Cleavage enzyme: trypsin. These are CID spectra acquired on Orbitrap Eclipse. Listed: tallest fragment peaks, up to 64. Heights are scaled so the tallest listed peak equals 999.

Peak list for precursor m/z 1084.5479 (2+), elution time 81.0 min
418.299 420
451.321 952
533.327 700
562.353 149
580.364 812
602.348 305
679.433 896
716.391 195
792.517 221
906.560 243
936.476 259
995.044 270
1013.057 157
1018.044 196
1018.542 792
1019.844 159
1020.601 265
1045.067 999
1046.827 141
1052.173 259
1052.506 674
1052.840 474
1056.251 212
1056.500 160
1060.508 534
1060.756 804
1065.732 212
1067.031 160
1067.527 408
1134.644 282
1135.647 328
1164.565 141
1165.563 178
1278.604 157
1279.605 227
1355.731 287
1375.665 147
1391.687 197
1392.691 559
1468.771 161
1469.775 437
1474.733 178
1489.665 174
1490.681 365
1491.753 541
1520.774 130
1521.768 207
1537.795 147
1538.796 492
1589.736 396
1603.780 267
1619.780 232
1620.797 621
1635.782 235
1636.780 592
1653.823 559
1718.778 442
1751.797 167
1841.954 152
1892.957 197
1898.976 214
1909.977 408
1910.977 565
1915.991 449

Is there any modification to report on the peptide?
Yes. Mods: a TMTpro tag on the N-terminus, phosphorylation on S3 and a TMTpro tag on K13.

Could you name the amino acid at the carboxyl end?
K, lysine.

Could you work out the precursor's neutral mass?
With 1.00728 as the proton mass, (m/z − 1.00728) × 2 = 2167.081 Da.

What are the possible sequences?
[+304.2071]-IDS[+79.9663]NGYNNNIVEK[+304.2071]
Match confidence: secure

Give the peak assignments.
b1 at 418.299 | y1 at 451.321 | b2 at 533.327 | y2-H2O at 562.353 | y2 at 580.364 | b3-H3PO4 at 602.348 | y3 at 679.433 | b4-H3PO4 at 716.391 | y4 at 792.517 | y5 at 906.560 | b6-H3PO4 at 936.476 | y6 at 1020.601 | y7 at 1134.644 | y7 13C at 1135.647 | b8-H3PO4 at 1164.565 | b8-H3PO4 13C at 1165.563 | b9-H3PO4 at 1278.604 | b9-H3PO4 13C at 1279.605 | b10-H3PO4 at 1391.687 | y10 at 1468.771 | b10 at 1489.665 | y11-H3PO4 at 1537.795 | y11 at 1635.782